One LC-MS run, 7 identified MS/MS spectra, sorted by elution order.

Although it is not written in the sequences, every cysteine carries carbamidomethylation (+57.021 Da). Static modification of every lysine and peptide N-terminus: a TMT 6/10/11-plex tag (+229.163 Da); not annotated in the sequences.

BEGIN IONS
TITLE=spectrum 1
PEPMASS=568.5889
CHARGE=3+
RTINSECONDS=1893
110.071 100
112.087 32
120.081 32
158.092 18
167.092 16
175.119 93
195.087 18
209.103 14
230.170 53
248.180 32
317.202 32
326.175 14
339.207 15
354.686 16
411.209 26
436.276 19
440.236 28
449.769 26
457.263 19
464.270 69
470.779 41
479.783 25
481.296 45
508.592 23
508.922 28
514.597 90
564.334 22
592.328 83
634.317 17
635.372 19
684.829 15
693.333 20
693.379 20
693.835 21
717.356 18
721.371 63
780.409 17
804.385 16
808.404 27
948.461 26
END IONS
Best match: SFQESM[Oxidation]GHGS[Phospho]RR - almost certain, 99%
Theoretical neutral mass: 1702.7450 Da
Order taken from the database: M6-R11
Explained peaks:
immonium H	110.071
y1	175.119
b3	592.328
b2	464.270
b4	721.371
tag ion	230.170
b1	317.202
immonium F	120.081
immonium R-NH3	112.087
b5	808.404
b7-CH4SO	948.461
a3	564.334
a4	693.379
y4-H3PO4	457.263
a2	436.276
internal GH	195.087
y1-NH3	158.092
a5	780.409
internal GH-CO	167.092
y6-H3PO4++	326.175

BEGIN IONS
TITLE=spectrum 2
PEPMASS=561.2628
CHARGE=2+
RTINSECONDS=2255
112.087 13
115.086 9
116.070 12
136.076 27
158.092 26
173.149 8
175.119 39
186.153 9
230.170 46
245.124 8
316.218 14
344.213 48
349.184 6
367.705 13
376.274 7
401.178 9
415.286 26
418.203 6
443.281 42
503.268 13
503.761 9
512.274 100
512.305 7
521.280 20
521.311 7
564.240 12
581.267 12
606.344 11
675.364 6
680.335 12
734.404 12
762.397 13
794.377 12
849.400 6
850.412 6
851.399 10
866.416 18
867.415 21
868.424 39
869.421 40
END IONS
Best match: NVYS[Phospho]SSR - highly likely, 95%
Theoretical neutral mass: 1120.5117 Da
Order taken from the database: none
Explained peaks:
prec-H3PO4++	512.274
b1	344.213
tag ion	230.170
b2	443.281
y1	175.119
immonium Y	136.076
y1-NH3	158.092
a2	415.286
a1	316.218
b5-H3PO4	762.397
immonium R-NH3	112.087
y5-H3PO4	581.267
y6-H3PO4	680.335
b3	606.344
y2-NH3	245.124
y3	349.184
y4-H3PO4	418.203
b4-H3PO4	675.364

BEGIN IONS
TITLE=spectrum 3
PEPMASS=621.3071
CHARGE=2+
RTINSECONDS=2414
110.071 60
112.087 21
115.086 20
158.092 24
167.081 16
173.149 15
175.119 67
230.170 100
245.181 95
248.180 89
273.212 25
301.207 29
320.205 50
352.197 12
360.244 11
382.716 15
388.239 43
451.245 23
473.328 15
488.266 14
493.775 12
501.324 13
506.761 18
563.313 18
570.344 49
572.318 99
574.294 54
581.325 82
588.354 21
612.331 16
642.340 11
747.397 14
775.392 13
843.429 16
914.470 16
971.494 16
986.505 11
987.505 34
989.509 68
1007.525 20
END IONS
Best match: ASIS[Phospho]PSSGAR - highly likely, 95%
Theoretical neutral mass: 1240.6016 Da
Order taken from the database: P5-A9
Explained peaks:
tag ion	230.170
prec-H3PO4++	572.318
y1	175.119
y6	574.294
b4-H3PO4	570.344
b2	388.239
b1	301.207
a1	273.212
y1-NH3	158.092
immonium R-NH3	112.087
y9-H3PO4	843.429
a3	473.328
b3	501.324
a2	360.244

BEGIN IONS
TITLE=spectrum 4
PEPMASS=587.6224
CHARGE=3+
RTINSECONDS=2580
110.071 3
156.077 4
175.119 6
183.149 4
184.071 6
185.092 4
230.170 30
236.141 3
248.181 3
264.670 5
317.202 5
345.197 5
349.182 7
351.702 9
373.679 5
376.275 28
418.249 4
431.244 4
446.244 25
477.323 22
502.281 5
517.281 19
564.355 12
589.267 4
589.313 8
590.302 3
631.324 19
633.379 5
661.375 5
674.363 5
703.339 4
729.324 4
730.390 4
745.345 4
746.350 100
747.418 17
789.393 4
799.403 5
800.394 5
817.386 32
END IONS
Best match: SEANDAVNS[Phospho]STK - highly likely, 90%; SEANDAVNSS[Phospho]TK - less likely, 5%
Too few site-determining ions to place the modification firmly.
Theoretical neutral mass: 1759.8395 Da
Order taken from the database: V7-S9
Explained peaks, assuming the first:
b5	746.350
b6	817.386
tag ion	230.170
y1	376.275
b2	446.244
y2	477.323
b3	517.281
b4	631.324
y5-H3PO4	747.418
y3	564.355
b1	317.202
y4-H3PO4	633.379
a6	789.393
a2	418.249
b5-NH3	729.324

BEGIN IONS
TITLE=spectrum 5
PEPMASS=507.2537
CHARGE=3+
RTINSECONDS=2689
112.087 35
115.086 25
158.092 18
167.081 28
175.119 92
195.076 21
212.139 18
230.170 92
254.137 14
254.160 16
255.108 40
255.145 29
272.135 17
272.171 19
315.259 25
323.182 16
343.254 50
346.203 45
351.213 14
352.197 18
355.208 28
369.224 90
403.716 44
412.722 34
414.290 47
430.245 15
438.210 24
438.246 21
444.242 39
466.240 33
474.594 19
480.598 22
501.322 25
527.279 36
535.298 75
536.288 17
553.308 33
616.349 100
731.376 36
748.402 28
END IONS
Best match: LASDDRPS[Phospho]PPR - almost certain, 99%
Theoretical neutral mass: 1518.7395 Da
Order taken from the database: P7-S8
Explained peaks:
b4	616.349
tag ion	230.170
y1	175.119
y3	369.224
y5-H3PO4	535.298
b1	343.254
b2	414.290
y6-H3PO4++	346.203
y7-H3PO4++	403.716
b6++	444.242
b8-H3PO4++	527.279
b5	731.376
immonium R-NH3	112.087
y2-NH3	255.145
a1	315.259
b3	501.322
y4-H3PO4	438.246
prec-H3PO4+++	474.594
y2	272.171
y3-NH3	352.197
y1-NH3	158.092
internal DR	272.135
y2-H2O	254.160
y3-H2O	351.213

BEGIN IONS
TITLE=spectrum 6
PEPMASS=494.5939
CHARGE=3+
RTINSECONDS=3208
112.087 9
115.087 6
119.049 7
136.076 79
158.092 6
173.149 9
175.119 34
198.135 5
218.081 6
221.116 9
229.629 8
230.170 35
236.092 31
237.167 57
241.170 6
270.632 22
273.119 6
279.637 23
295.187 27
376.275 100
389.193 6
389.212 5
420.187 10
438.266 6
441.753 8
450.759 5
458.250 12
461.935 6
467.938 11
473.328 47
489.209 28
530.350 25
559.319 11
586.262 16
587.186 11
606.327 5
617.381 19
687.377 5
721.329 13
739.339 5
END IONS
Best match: S[Phospho]RIEQGIVDR - highly likely, 90%
Theoretical neutral mass: 1480.7602 Da
Order taken from the database: S1-E4, G6-I7, V8-D9
Explained peaks:
tag ion	230.170
y1	175.119
y5	559.319
immonium R-NH3	112.087
b6-H3PO4++	441.753
prec-H3PO4+++	461.935
y1-NH3	158.092
y2-NH3	273.119
b4-H2O++	389.193
y6	687.377
y3	389.212

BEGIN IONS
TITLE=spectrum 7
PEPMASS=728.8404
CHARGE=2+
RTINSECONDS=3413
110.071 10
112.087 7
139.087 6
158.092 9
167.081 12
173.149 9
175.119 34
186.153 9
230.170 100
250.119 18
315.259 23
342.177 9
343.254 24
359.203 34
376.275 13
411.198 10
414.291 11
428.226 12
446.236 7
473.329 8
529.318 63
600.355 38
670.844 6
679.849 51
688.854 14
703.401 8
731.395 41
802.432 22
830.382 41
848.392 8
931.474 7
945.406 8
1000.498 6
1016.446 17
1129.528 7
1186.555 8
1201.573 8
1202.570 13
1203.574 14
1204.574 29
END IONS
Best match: LADAMAES[Phospho]PSR - almost certain, 99%
Theoretical neutral mass: 1455.6632 Da
Order taken from the database: P9-S10
Explained peaks:
tag ion	230.170
b3	529.318
prec-H3PO4++	679.849
y8-H3PO4	830.382
b5	731.395
b4	600.355
y3	359.203
y1	175.119
b1	343.254
a1	315.259
b6	802.432
y10-H3PO4	1016.446
y4-H3PO4	428.226
b2	414.291
y3-NH3	342.177
y1-NH3	158.092
y9-H3PO4	945.406
a5	703.401
b7	931.474
immonium R-NH3	112.087
b8-H3PO4	1000.498

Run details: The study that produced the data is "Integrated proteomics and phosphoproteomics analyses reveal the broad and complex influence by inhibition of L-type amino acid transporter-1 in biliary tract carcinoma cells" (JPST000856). Sampled organism(s): Homo sapiens. The protease here was trypsin. The instrument used was Q Exactive.